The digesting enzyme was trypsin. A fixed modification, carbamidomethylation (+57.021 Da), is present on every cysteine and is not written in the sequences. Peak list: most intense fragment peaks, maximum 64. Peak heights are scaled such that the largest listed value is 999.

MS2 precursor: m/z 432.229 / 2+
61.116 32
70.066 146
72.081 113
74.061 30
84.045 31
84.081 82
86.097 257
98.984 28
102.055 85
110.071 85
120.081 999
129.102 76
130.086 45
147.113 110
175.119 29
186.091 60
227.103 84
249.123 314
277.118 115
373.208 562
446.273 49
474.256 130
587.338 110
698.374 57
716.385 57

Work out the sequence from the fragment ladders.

The precursor has m/z 432.229 and charge 2+, which gives a neutral mass of 862.443 Da.

Series: y; read from: C-terminus; start: water plus a proton (19.018):
y1 147.113: +128.095 = K
y3 373.208: +226.095 = tentatively E + P, order unknown
y4 474.256: +101.048 = T
y5 587.338: +113.082 = L/I
y6 716.385: +129.047 = E
The last y ion falls 147.07 short of MH+, which corresponds to F

Together the steps give FELT(226.095 Da)K, with each open stretch written as its mass. L is written for L/I.

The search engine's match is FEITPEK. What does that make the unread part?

226.095 = PE (calculated 226.095)
Calculated mass 862.444 Da; observed 862.443 Da.

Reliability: secure
Fragment matches:
120.081: imm. F
373.208: y3
249.123: a2
86.097: imm. L/I
70.066: imm. P
474.256: y4
277.118: b2
147.113: y1
587.338: y5
102.055: imm. E
227.103: internal-PE
84.081: imm. K-NH3
129.102: y1-H2O
716.385: y6
698.374: y6-H2O
130.086: y1-NH3
84.045: imm. E-H2O
74.061: imm. T